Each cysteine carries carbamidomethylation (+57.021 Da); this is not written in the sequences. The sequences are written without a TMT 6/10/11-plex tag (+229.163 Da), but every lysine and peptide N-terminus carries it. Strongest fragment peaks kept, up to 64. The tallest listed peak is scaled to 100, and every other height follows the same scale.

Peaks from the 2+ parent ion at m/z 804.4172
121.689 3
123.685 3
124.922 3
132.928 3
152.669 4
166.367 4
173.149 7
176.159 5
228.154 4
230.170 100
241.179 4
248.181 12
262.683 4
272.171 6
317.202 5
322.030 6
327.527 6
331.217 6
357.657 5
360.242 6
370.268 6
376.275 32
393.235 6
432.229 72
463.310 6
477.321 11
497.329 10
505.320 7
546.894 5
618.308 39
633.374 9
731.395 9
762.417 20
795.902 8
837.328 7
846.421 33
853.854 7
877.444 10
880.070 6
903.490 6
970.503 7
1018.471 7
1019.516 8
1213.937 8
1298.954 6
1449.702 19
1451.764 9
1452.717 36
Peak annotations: y1 at 376.28; y2 at 505.32; y3 at 633.37; y4 at 762.42; y5 at 877.44; b1 at 317.20; b2 at 432.23; b3 at 618.31; b4 at 731.40; b5 at 846.42; prec-NH3²⁺ at 795.90; intact tag at 230.17
Top hit: SDWIDEQEK
Certainty: almost certain, 99%
Competing matches: none found
Mods: only the fixed ones
Elemental formula: C65[13C]8H112N14[15N]2O24
Calculated mass: 1606.8244 Da
Backbone bonds with an ion: 8 of 8
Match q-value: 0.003
Protein match: Interleukin enhancer-binding factor 3 (ILF3, Q12906)
Species: Homo sapiens
Neutral mass: 1606.820 Da
Order not shown by the fragments: none

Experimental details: The sample under study is from Homo sapiens. The proteins were cleaved with trypsin. Peptides were fragmented with HCD and the spectra were recorded on Q Exactive.